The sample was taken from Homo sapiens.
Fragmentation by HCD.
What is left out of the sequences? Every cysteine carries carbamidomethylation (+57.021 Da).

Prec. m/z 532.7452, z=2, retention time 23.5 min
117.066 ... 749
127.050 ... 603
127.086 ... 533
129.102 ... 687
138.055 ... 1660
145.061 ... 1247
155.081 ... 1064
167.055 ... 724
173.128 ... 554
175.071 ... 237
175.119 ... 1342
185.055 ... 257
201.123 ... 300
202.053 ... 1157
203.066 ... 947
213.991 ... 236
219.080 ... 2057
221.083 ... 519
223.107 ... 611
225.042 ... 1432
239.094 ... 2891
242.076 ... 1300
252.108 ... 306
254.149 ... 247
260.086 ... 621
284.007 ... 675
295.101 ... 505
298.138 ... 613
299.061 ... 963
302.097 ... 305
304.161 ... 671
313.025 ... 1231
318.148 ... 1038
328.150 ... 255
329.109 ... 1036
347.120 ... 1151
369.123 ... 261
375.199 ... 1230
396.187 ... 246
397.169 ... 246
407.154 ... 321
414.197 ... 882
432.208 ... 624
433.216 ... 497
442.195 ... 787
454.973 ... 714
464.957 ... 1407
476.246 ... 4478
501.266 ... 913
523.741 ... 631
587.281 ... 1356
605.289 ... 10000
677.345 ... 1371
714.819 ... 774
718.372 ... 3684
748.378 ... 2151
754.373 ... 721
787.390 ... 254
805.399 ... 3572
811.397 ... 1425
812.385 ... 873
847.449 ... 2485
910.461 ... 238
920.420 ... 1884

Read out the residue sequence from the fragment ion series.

The neutral mass of the precursor (m/z 532.7452, 2+) is 1063.476 Da.

y series, reading in from the C-terminus, initial value water plus a proton (19.018):
y1 175.119: +156.101 = R
y2 304.161: +129.042 = E
y3 375.199: +71.038 = A
y4 476.246: +101.047 = T
y5 605.289: +129.043 = E
y6 718.372: +113.083 = L/I
y7 805.399: +87.027 = S
MH+ exceeds the last y ion by 259.08, corresponding to possibly C(+57.02) + V, or M + Q

b ladder, read from the N-terminal end, beginning with a proton (1.007):
b2 145.061: +144.054 = possibly G + S
b3 260.086: +115.025 = D
b4 347.120: +87.034 = S

Reading, N- to C-terminus: [144.054 Da]DSLETAER (unresolved stretches are given as masses). L = Leu or Ile.

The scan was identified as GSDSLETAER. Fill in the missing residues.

GS accounts for the 144.054 gap (calc. 144.053).
The peptide's calculated mass is 1063.478 Da.

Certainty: 0.99
Peak assignments: 117.066 = a2, 127.050 = b2-H2O, 145.061 = b2, 173.128 = int SL-CO, 175.071 = int SD-CO, 175.119 = y1, 185.055 = int SD-H2O, 201.123 = int SL, 203.066 = int SD, 242.076 = b3-H2O, 260.086 = b3, 304.161 = y2, 329.109 = b4-H2O, 347.120 = b4, 375.199 = y3, 442.195 = b5-H2O, 476.246 = y4, 523.741 = precursor-H2O²⁺, 587.281 = y5-H2O, 605.289 = y5, 718.372 = y6, 787.390 = y7-H2O, 805.399 = y7